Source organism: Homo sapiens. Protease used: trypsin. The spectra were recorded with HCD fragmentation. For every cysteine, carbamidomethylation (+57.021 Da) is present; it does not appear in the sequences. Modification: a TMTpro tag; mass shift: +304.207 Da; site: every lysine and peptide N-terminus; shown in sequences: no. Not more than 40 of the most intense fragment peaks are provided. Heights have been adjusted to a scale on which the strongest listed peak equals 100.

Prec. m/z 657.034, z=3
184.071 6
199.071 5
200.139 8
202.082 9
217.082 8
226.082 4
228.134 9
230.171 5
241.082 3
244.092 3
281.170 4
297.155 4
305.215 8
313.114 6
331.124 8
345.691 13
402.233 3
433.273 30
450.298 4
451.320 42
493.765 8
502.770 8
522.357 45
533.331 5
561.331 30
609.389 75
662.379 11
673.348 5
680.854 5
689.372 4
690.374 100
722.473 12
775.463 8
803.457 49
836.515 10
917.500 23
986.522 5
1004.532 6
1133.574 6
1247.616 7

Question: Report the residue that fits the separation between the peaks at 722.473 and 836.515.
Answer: Peak-to-peak difference 114.042; matches asparagine (N), residue mass 114.043.

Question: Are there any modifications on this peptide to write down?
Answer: The answer is no.

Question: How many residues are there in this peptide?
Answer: It contains 12 residues.

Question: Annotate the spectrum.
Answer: 451.320 (y1 +K); 522.357 (y2 +A); 609.389 (y3 +S); 722.473 (y4 +L); 836.515 (y5 +N); 433.273 (b1 +Q); 561.331 (b2 +Q); 690.374 (b3 +E); 803.457 (b4 +I); 917.500 (b5 +N); 1004.532 (b6 +S); 1133.574 (b7 +E); 1247.616 (b8 +N); 673.348 (b3-NH3); 986.522 (b6-H2O); 533.331 (a2); 662.379 (a3); 775.463 (a4); 184.071 (NS-H2O internal); 199.071 (SE-H2O internal); 200.139 (IN-CO internal); 202.082 (NS internal); 217.082 (SE internal); 226.082 (EN-H2O internal); 228.134 (IN internal); 244.092 (EN internal); 313.114 (NSE-H2O internal); 331.124 (NSE internal); 305.215 (intact tag)

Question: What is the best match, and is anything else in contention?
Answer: QQEINSENLSAK (almost certain, 99%)

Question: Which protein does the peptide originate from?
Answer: N-alpha-acetyltransferase 16, NatA auxiliary subunit (NAA16, Q6N069), residues 579 to 590.

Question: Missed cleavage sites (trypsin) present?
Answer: The peptide contains none.

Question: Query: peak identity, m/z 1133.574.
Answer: At m/z 1133.574 the ion is b7, which denotes the first 7 residues (QQEINSE), charge 1+.